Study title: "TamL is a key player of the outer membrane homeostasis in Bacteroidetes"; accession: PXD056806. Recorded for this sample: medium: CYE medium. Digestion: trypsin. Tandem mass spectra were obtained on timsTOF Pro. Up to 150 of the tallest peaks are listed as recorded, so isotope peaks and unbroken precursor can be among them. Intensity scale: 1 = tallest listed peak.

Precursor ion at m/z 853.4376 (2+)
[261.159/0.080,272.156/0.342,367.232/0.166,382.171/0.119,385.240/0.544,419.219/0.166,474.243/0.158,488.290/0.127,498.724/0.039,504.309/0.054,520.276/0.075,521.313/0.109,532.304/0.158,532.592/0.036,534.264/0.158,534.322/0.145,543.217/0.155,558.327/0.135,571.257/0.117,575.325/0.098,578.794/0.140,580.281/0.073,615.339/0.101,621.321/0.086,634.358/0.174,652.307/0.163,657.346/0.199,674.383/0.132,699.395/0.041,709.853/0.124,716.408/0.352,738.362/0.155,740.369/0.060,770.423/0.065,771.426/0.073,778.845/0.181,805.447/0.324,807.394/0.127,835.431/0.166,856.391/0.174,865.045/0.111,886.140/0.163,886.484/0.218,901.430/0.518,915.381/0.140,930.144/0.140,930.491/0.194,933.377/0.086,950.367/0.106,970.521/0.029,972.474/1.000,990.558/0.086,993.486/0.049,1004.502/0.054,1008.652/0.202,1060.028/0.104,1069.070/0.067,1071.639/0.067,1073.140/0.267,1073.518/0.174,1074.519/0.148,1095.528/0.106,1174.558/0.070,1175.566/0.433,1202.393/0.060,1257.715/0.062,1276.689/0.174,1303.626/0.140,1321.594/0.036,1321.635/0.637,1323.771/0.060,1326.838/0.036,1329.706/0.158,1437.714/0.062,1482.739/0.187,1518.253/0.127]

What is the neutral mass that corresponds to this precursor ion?
Evaluating 2 × (m/z − 1.00728) gives 1704.861 Da.

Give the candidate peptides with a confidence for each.
SAIIFTTAYDEYALK
Conf.: 0.99

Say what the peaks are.
- y8+, 972.474
- y11+, 1321.635
- b4+, 385.240
- y7+, 901.430
- b7-H2O+, 716.408
- b3+, 272.156
- b8+, 805.447
- y9+, 1073.518
- b4-H2O+, 367.232
- y11-H2O++, 652.307
- b5+, 532.304
- y6+, 738.362
- y9+ isotope, 1074.519
- y11-H2O+, 1303.626
- b6-H2O+, 615.339
- int(IF), 261.159
- y10+, 1174.558